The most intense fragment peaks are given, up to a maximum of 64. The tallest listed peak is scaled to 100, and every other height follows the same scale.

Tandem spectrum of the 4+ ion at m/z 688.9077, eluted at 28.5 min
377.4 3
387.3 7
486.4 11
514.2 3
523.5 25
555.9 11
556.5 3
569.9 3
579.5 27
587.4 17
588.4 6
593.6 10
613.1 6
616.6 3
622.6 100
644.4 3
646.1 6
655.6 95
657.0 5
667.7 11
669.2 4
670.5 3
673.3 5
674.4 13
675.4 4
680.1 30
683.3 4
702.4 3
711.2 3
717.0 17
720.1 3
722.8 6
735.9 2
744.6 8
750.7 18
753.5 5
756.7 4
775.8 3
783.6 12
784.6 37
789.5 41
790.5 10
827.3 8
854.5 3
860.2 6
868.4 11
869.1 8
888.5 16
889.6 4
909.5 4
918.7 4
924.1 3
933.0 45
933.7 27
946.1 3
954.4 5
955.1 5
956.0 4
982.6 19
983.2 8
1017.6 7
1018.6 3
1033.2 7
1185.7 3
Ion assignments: b13³⁺ 622.6, b14³⁺ 655.6, b13²⁺ 933.0, y7 789.5, b10²⁺ 784.6, b12³⁺ 579.5, b10³⁺ 523.5, b14²⁺ 982.6, y5 587.4, y8 888.5, y4 486.4, b12²⁺ 868.4, b11³⁺ 555.9, y11²⁺ 593.6, y7 M+1 790.5, b19³⁺ 827.3, y3 387.3, b15²⁺ 1033.2, y9 1017.6, y5 M+1 588.4, y8 M+1 889.6, y6-H2O 670.5, y11 1185.7, y9 M+1 1018.6, y14²⁺ 735.9
Candidates: {"(tmt)-ELK(tmt)REPAVGEPAEVTTTVLVR": "99%"}
PTMs: a TMT 6/10/11-plex tag on the N-terminus and a TMT 6/10/11-plex tag on K3
Precursor mass error: +4.2 ppm
Intensity explained: 67%
Cleavages seen: 11 of 20
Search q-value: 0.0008
From protein: Intercellular adhesion molecule 1 (ICAM1, P05362)
Protein positions: 156-176
Order not fixed by the main ion series: E1-A7, V8-E10, V20-R21

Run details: The sample derives from Homo sapiens. The peptides result from digestion with trypsin. Instrument used: Orbitrap Fusion Lumos. Fragmentation used: CID. The fragment scans are low resolution (about ±0.5 m/z).